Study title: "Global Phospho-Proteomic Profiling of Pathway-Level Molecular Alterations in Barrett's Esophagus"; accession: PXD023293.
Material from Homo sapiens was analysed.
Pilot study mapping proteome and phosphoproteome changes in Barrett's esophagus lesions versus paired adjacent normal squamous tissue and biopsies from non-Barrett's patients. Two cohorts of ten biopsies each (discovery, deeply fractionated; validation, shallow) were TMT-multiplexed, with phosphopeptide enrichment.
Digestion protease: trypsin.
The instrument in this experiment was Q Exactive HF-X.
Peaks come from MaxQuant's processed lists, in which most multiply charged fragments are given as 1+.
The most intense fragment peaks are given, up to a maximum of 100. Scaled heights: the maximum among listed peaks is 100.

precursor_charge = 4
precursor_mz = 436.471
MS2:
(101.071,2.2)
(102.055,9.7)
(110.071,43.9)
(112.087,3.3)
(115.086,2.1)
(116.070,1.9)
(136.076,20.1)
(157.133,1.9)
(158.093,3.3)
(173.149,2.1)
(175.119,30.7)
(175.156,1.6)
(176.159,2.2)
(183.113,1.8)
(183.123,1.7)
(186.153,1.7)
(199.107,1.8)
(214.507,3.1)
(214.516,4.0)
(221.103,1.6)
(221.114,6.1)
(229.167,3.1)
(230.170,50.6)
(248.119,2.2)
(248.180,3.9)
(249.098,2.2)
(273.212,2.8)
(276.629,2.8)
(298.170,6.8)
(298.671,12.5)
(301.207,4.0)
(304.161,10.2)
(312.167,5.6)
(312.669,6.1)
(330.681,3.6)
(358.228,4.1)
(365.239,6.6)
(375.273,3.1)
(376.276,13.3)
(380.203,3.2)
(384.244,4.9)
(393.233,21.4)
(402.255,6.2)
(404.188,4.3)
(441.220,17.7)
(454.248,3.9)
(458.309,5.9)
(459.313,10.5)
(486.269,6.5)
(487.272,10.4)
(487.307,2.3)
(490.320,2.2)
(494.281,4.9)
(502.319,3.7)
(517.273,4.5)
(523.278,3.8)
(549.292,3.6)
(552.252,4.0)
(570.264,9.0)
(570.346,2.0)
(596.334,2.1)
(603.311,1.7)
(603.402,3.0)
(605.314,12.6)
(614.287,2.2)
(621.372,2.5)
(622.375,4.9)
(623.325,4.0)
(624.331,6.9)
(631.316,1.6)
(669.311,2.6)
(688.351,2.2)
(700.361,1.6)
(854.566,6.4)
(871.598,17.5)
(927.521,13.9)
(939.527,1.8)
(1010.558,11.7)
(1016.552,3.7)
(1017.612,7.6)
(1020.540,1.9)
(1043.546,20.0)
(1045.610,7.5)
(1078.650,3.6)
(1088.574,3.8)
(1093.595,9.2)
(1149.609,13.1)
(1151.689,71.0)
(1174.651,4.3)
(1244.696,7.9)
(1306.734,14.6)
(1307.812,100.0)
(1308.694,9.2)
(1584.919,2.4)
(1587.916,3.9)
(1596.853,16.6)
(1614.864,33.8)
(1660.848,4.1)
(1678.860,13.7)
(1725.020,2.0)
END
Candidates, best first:
1) (tmt)-YEM(ox)M(ox)K(tmt)EHER (prob. 0.99)
Theoretical neutral mass: 1741.8533 Da
Cleavages seen: 7 of 8
Organism: Homo sapiens
Neutral mass: 1741.855 Da
Residues the ladder does not order: E2-M3
Fragment matches: imm(E) at 102.055, imm(H) at 110.071, imm(R-NH3) at 112.087, imm(Y) at 136.076, y1-NH3 at 158.093, y1 at 175.119, y3^2 at 221.114, tag ion at 230.170, y4-H2O^2 at 276.629, y2 at 304.161, a1 at 365.239, b1 at 393.233, y3 at 441.220, a2 at 494.281, y4-H2O at 552.252, y4 at 570.264, b3-CH4SO at 605.314, b3 at 669.311, y5 at 927.521, y6-CH4SO at 1010.558